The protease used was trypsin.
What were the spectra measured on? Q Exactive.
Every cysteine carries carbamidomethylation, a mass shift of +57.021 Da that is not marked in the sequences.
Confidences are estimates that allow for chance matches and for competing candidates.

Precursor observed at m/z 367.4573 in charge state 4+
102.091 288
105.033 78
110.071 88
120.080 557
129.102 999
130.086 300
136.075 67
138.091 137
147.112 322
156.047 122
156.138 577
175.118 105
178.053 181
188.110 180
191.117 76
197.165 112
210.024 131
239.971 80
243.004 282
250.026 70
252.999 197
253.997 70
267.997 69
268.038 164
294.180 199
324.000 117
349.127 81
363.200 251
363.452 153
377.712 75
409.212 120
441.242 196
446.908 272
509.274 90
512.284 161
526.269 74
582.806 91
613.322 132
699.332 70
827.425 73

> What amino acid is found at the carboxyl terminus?
K = lysine.

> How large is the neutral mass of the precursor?
Multiplying (m/z − 1.00728) by 4 gives a neutral mass of 1465.800 Da.

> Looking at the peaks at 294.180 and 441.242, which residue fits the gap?
Gap of 147.062 observed, consistent with residue mass 147.068 for phenylalanine (F).

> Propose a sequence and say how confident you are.
KIARDEGGKAFFK - 99%

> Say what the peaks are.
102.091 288 unassigned
105.033 78 unassigned
110.071 88 unassigned
120.080 557 F immonium
129.102 999 y1-H2O
130.086 300 y1-NH3
136.075 67 unassigned
138.091 137 unassigned
147.112 322 y1
156.047 122 unassigned
156.138 577 unassigned
175.118 105 unassigned
178.053 181 unassigned
188.110 180 unassigned
191.117 76 unassigned
197.165 112 unassigned
210.024 131 unassigned
239.971 80 unassigned
243.004 282 unassigned
250.026 70 unassigned
252.999 197 unassigned
253.997 70 unassigned
267.997 69 unassigned
268.038 164 unassigned
294.180 199 y2
324.000 117 unassigned
349.127 81 unassigned
363.200 251 parent-NH3++++
363.452 153 parent-NH3++++ M+1
377.712 75 y7++
409.212 120 y11+++
441.242 196 y3
446.908 272 y12+++
509.274 90 unassigned
512.284 161 y4
526.269 74 unassigned
582.806 91 unassigned
613.322 132 y11++
699.332 70 unassigned
827.425 73 b8

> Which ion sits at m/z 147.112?
m/z 147.112 is y1: the last residue (K), charge 1+.

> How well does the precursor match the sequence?
The error is -2.8 ppm relative to the theoretical m/z of 367.4583.

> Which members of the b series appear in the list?
b8.